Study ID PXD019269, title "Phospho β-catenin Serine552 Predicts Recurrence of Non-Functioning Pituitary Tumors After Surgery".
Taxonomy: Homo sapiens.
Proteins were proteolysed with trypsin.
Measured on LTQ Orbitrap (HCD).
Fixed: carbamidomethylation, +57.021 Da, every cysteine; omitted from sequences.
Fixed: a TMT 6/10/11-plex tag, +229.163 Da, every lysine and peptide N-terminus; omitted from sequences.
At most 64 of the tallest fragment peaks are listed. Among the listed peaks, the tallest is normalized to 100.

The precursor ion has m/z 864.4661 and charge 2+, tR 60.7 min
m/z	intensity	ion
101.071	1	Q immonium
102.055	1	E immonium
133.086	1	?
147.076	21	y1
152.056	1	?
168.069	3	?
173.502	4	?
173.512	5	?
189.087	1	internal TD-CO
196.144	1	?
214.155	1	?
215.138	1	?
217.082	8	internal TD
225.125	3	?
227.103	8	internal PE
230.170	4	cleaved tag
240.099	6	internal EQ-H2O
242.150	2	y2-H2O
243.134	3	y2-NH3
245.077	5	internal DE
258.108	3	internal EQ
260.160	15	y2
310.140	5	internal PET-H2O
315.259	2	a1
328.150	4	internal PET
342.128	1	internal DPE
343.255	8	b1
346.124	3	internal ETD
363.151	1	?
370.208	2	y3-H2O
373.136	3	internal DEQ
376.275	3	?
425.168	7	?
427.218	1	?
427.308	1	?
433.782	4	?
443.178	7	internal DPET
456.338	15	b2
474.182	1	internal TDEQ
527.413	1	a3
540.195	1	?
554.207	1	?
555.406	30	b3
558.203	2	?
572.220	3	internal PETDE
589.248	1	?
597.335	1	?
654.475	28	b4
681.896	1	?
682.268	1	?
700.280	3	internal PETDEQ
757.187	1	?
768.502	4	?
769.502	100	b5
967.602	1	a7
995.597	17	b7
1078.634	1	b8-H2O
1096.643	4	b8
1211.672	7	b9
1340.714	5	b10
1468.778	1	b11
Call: LLVVDPETDEQLQ
Match probability: 99%
Elemental formula: C73[13C]4H127N16[15N]O27 | Monoisotopic mass: 1726.9192 Da | Bonds covered: 11 of 12 | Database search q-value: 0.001 | From protein: Na(+)/H(+) exchange regulatory cofactor NHE-RF1 (NHERF1, O14745) | Protein's organism: Homo sapiens